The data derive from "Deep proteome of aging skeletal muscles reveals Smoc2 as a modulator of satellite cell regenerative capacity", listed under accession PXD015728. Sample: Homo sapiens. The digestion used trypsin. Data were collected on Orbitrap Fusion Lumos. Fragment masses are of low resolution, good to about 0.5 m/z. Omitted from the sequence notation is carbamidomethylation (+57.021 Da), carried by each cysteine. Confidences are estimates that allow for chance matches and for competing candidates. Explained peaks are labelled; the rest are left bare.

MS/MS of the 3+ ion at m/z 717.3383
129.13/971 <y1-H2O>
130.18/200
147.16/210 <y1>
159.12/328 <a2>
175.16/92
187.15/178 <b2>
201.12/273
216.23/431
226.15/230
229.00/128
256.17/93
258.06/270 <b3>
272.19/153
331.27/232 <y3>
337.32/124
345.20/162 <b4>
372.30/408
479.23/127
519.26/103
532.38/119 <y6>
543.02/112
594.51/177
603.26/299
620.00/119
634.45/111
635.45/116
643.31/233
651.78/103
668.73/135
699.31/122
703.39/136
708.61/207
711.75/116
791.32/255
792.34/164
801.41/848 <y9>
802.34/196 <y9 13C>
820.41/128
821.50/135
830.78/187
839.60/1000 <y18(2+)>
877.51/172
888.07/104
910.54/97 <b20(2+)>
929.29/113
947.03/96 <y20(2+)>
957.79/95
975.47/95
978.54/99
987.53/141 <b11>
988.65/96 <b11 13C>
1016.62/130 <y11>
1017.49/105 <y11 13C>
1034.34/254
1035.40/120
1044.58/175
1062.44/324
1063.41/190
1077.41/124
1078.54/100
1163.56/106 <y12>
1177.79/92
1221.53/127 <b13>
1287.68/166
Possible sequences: {"DAASKPSGEGSFSKPGDGGSPSK": "firm, 99%"}
Modified residues: none; Molecular formula: C89H140N26O36; Monoisotopic mass: 2148.9924 Da; Precursor error: +0.3 ppm; Intensity explained: 42%; Backbone bonds with an ion: 11 of 22; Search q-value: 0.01; Protein: Insulin receptor substrate 4 (IRS4, O14654); Position in protein: 853-875; Taxon: Homo sapiens